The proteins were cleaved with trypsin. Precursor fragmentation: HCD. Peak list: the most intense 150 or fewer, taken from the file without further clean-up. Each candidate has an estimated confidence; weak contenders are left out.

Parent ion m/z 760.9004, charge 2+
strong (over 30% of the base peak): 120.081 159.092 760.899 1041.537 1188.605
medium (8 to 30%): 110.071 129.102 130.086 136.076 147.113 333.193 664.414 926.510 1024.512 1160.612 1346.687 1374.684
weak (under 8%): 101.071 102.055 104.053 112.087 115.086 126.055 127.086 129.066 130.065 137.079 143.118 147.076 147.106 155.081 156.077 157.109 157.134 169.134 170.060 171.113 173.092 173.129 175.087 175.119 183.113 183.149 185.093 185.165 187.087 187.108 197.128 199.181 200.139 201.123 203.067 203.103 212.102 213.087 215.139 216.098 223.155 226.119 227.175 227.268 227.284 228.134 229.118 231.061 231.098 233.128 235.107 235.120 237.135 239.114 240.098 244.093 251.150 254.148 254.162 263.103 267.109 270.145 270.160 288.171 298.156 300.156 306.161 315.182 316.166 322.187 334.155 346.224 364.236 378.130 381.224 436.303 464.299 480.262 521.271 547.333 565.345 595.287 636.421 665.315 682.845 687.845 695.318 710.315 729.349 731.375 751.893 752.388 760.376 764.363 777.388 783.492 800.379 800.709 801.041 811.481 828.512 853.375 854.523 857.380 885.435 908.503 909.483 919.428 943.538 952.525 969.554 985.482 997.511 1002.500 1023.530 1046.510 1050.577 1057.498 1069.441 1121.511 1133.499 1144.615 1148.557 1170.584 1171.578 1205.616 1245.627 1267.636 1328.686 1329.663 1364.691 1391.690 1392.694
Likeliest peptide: RPPITVFDDFWK
ID confidence: high, 99%
Molecular formula: C74H105N17O18
Theoretical neutral mass: 1519.7823 Da
Precursor mass error: +2.6 ppm
Bonds covered: 11 of 11
Order not shown by the fragments: none
Ion assignments: y1+ (147.113), y2+ (333.193), y3+ (480.262), y4+ (595.287), y5+ (710.315), y6+ (857.380), y8+ (1057.498), y9+ (1170.584), y10+ (1267.636), y11+ (1364.691), y11++ (682.845), b2+ (254.162), b4+ (464.299), b5+ (565.345), b6+ (664.414), b7+ (811.481), b8+ (926.510), b9+ (1041.537), b9++ (521.271), b10+ (1188.605), b11+ (1374.684), b11++ (687.845), y1-H2O+ (129.102), y1-NH3+ (130.086), y2-H2O+ (315.182), y2-NH3+ (316.166), y11-H2O+ (1346.687), b2-NH3+ (237.135), b5-H2O+ (547.333), b8-H2O+ (908.503), b8-NH3+ (909.483), b9-H2O+ (1023.530), b9-NH3+ (1024.512), a4+ (436.303), a6+ (636.421), a7+ (783.492), a10+ (1160.612), prec-H2O++ (751.893), prec-NH3++ (752.388), prec++ (760.899), int TV-CO (173.129), int TV-H2O (183.113), int IT-H2O (197.128), int TV (201.123), int DD-CO (203.067), int IT (215.139), int DD (231.061), int FD-CO (235.107), int FD (263.103), int FW-CO (306.161), int FW (334.155), int FDD (378.130), imm R-NH3 (112.087), imm F (120.081), imm W (159.092), y9+ isotope (1171.578)